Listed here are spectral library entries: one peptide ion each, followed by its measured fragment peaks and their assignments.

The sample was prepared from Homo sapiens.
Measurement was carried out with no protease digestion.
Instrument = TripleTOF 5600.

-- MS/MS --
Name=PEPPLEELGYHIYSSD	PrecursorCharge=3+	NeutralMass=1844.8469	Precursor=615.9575
[110.071] 79.39 (immonium H)
[129.098] 34.62
[129.102] 46.14
[227.104] 64.06 (b2)
[239.155] 44.90
[247.108] 52.39
[247.117] 38.33
[263.096] 51.81
[308.191] 53.76
[308.200] 38.28 (internal PPL)
[337.170] 27.54
[358.140] 28.00
[358.153] 28.00 (internal GYH)
[358.157] 28.00
[367.181] 28.20
[437.229] 29.81
[437.235] 44.70 (internal EPPL)
[479.174] 30.79
[534.280] 52.25 (b5)
[595.332] 35.91
[625.233] 34.35
[645.379] 37.13
[645.399] 29.54
[663.318] 40.16 (b6)
[687.344] 38.99
[700.344] 36.23
[700.352] 29.30
[714.424] 39.38
[721.323] 36.77 (y6)
[746.430] 40.45
[792.382] 38.62 (b7)
[792.394] 59.86
[807.410] 42.55
[817.455] 27.15
[885.474] 27.71
[899.457] 41.50
[899.478] 41.50
[899.491] 41.50
[934.454] 28.10
[941.377] 42.26
[941.416] 57.76 (y8)
[941.421] 100.00
[1036.487] 43.41 (y9-H2O)
[1036.496] 86.82
[1036.528] 59.33
[1131.550] 44.58
[1149.590] 44.80
[1153.356] 44.85
[1312.624] 67.72 (y11)
[1334.728] 32.15
[1356.699] 32.71
[1398.707] 28.15
[1433.804] 60.06
[1468.715] 32.47
[1538.772] 49.54 (b13)
[1607.796] 50.39 (b14-H2O)
[1619.742] 50.54 (y14)
[1625.740] 50.59 (b14)
[1843.979] 79.79
[1845.055] 45.68
[1845.087] 45.68
[2047.058] 55.76
[2498.312] 50.88
[2518.751] 36.18
Assignment confidence: secure, 99%

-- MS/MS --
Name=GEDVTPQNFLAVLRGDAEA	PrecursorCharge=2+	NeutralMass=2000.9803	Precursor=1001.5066
[136.075] 28.78
[215.098] 21.57
[243.117] 18.93
[257.184] 19.60
[266.135] 16.09
[302.099] 48.36 (b3)
[337.149] 17.29
[340.164] 31.59 (internal PQN)
[373.170] 76.12 (a4)
[393.213] 20.56
[401.160] 36.91 (b4)
[407.158] 23.61
[451.228] 51.22 (y9 2+)
[454.210] 18.73
[457.199] 26.25
[474.205] 18.91
[484.208] 19.14 (b5-H2O)
[498.274] 15.21
[501.223] 21.31
[505.268] 18.29
[517.207] 15.70
[545.272] 15.44
[555.331] 16.15
[557.266] 18.60
[565.245] 15.54
[567.305] 21.78
[612.327] 22.57
[618.291] 25.29 (y6)
[639.356] 18.29
[642.337] 15.93
[709.320] 19.52 (b7-H2O)
[713.294] 16.28
[731.362] 29.47 (y7)
[769.384] 30.69
[830.445] 47.58 (y8)
[853.340] 16.99
[857.364] 17.00
[901.476] 100.00 (y9)
[925.502] 31.27
[973.435] 24.62
[988.432] 16.32 (b9)
[1003.497] 42.58
[1014.575] 46.26 (y10)
[1019.472] 17.82
[1039.598] 25.10
[1058.538] 16.69
[1158.590] 18.14
[1161.638] 33.35 (y11)
[1244.605] 18.37
[1275.681] 61.13 (y12)
[1283.607] 15.32
[1403.771] 19.75 (y13)
[1411.695] 15.83
[1463.701] 15.08
[1483.765] 40.28 (y14-NH3)
[1500.796] 48.56 (y14)
[1513.753] 15.47
[1555.747] 15.80
[1569.681] 20.58
[1627.913] 16.70
[1647.761] 23.27
[1916.738] 17.46
[1981.889] 20.63
[2537.088] 15.26
Assignment confidence: secure, 99%